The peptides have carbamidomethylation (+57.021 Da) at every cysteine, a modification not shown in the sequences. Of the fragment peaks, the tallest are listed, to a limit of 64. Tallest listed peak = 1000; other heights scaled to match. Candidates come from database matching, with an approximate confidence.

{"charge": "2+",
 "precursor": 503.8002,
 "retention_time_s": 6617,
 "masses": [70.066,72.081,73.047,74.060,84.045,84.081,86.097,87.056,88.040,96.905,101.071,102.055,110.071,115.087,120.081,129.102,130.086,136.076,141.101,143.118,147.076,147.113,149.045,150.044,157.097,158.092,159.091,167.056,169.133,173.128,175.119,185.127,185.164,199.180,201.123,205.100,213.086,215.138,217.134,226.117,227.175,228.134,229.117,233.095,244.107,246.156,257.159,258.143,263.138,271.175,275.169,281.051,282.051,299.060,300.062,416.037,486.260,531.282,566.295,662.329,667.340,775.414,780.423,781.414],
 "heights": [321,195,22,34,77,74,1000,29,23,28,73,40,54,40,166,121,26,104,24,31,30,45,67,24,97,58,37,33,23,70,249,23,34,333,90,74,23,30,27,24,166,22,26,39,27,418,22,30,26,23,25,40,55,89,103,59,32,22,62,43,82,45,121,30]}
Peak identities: 74.060 -> imm T, 84.045 -> imm Q-NH3, 84.081 -> imm K-NH3, 86.097 -> imm L/I, 101.071 -> imm Q, 120.081 -> imm F, 129.102 -> y1-H2O, 130.086 -> y1-NH3, 147.113 -> y1, 199.180 -> a2, 227.175 -> b2, 257.159 -> y2-H2O, 258.143 -> y2-NH3, 275.169 -> y2, 566.295 -> y5, 667.340 -> y6, 780.423 -> y7
Putative peptide: ILLTSGFQK
Reliability: 0.99
Calculated monoisotopic mass: 1005.5859 Da | Explained intensity: 45% | Cleavages seen: 5 of 8

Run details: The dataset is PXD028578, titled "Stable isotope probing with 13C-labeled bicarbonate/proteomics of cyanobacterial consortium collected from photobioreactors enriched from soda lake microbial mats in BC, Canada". Sample source (organism): Phormidium sp. OSCR. Recorded for this sample: material: cell pellet; treatment: 13C-bicarbonate (2% 13C); setting: stirred photobioreactor, 16:8 h light:dark. Proteolysis: trypsin. Instrument used: Q Exactive. Fragmentation used: HCD.